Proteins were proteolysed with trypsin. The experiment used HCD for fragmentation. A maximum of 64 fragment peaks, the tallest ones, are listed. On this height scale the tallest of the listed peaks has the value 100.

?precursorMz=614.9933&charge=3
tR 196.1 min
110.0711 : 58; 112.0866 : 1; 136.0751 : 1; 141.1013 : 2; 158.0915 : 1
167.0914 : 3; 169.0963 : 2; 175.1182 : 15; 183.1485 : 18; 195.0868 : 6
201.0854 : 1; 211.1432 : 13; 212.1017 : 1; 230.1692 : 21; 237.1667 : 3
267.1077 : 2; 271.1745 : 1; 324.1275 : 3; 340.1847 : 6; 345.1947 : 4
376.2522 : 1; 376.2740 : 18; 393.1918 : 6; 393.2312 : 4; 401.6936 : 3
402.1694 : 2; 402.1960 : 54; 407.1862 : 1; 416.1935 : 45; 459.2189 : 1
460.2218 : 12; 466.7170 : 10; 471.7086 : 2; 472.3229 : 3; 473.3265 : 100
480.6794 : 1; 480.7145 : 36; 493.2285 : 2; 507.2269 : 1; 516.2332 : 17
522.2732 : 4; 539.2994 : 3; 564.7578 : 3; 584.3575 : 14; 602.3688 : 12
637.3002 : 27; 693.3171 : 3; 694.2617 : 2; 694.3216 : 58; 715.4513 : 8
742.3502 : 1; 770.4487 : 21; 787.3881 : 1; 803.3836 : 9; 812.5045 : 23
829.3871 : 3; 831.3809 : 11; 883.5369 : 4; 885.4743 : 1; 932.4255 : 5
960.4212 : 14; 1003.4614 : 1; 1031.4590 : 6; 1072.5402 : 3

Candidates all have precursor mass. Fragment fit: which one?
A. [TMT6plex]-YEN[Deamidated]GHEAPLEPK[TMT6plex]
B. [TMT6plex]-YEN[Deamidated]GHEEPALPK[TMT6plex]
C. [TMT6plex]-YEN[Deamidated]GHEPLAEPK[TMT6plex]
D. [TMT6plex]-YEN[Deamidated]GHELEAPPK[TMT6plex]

Which one? A, [TMT6plex]-YEN[Deamidated]GHEAPLEPK[TMT6plex].

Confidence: 0.99
Assignments: 110.0711 H immonium, 136.0751 Y immonium, 141.1013 int. AP-CO, 167.0914 int. GH-CO, 169.0963 int. AP, 183.1485 int. PL-CO, 195.0868 int. GH, 201.0854 int. EA, 211.1432 int. PL, 230.1692 intact tag, 237.1667 y(2) 2+, 267.1077 int. HE, 324.1275 int. GHE, 340.1847 int. PLE, 376.2740 y(1), 393.2312 b(1), 407.1862 b(5)-H2O 2+, 416.1935 b(5) 2+, 471.7086 b(6)-H2O 2+, 473.3265 y(2), 480.7145 b(6) 2+, 507.2269 b(7)-H2O 2+, 516.2332 b(7) 2+, 522.2732 b(2), 564.7578 b(8) 2+, 584.3575 y(3)-H2O, 602.3688 y(3), 637.3002 b(3), 694.3216 b(4), 715.4513 y(4), 803.3836 a(5), 812.5045 y(5), 831.3809 b(5), 883.5369 y(6), 932.4255 a(6), 960.4212 b(6), 1003.4614 a(7), 1031.4590 b(7)